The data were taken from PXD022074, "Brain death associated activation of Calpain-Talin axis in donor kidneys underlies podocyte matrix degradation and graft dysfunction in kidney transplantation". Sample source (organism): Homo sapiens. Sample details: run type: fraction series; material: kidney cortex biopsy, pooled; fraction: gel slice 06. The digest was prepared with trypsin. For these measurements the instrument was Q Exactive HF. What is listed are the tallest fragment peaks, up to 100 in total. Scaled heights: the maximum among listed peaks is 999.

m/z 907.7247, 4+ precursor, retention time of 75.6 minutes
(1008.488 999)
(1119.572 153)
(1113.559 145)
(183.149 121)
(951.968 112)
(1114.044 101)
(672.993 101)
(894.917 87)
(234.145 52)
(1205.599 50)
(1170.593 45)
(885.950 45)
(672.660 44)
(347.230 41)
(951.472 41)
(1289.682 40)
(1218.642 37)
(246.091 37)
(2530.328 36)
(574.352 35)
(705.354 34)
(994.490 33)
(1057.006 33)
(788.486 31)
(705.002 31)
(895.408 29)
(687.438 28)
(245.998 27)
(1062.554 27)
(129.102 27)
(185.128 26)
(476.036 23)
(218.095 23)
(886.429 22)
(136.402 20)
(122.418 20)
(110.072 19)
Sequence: NMASLGGHIISRHPDSDLNPILAVGNC[+57.0215]TLNLLSK (90%)
Modified residues: carbamidomethylation on C27; Backbone bonds with an ion: 15 of 33; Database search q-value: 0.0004; Protein match: Aldehyde oxidase (AOX1, Q06278); Species: Homo sapiens; Neutral mass: 3626.870 Da; Residues the ladder does not order: N1-M2, A3-D17, N26-C27, N30-L31, S33-K34
Annotation:
ion	m/z
b19++	1008.49
y10+	1119.57
b21++	1113.56
b19+++ isotope	672.99
b17++	894.92
y2+	234.15
b23++	1205.60
b19+++	672.66
y3+	347.23
b18++	951.47
y12+	1289.68
y11+	1218.64
b2+	246.09
y23-NH3+	2530.33
y5+	574.35
b20++	1057.01
y7+	788.49
b20+++	705.00
y6+	687.44
y9+	1062.55
y1-H2O+	129.10
int LA	185.13
a2+	218.10
b17-NH3++	886.43
immonium H	110.07